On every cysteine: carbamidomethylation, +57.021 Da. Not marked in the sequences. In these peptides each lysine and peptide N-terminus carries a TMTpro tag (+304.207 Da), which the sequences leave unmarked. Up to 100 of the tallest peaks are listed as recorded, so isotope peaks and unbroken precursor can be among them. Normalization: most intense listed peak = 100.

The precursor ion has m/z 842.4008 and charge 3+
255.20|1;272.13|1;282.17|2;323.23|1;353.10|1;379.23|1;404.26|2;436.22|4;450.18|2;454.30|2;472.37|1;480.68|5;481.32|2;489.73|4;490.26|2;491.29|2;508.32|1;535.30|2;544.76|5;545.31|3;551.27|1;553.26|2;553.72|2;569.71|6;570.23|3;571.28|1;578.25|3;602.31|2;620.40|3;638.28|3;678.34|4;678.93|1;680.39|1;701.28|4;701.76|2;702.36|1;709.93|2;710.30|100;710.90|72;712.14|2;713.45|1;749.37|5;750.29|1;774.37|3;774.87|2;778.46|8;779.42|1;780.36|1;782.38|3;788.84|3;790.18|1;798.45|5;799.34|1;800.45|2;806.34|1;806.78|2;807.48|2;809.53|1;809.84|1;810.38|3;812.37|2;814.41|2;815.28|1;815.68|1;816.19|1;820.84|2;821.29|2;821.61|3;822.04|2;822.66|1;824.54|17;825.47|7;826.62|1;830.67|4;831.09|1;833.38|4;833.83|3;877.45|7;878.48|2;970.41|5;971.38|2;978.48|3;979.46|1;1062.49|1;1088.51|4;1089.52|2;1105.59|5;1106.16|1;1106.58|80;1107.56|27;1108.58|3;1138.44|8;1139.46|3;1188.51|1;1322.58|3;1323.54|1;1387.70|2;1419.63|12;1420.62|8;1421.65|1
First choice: VSEEQTQPPSPAGAGM(ox)STAM(ox)GR
How sure: near certain
Could also be: none
Monoisotopic mass: 2524.1858 Da; Explained intensity: 59%; Cleavages seen: 11 of 21
Matched peaks: y15^2 = 710.30; b7 = 1106.58; b7 isotope = 1107.56; y17^2 = 824.54; y15 = 1419.63; b12^2 = 778.46; y15 isotope = 1420.62; y12 = 1138.44; b5 = 877.45; y12^2 = 569.71; b4 = 749.37; y10 = 970.41; b14-H2O^2 = 833.38; b7-H2O = 1088.51; b3 = 620.40; y16^2 = 774.37; y14 = 1322.58; b6 = 978.48; y12 isotope = 1139.46; y6 = 638.28; y4 = 450.18; b10 = 1387.70; b1 = 404.26; y10 isotope = 971.38; b7-H2O isotope = 1089.52; b5 isotope = 878.48; y14 isotope = 1323.54; b4 isotope = 750.29; b6 isotope = 979.46

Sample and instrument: The sample was sourced from Homo sapiens. The proteins underwent trypsin digestion. Precursor fragmentation: CID. Low-resolution MS/MS; allow 0.5 m/z on fragment masses.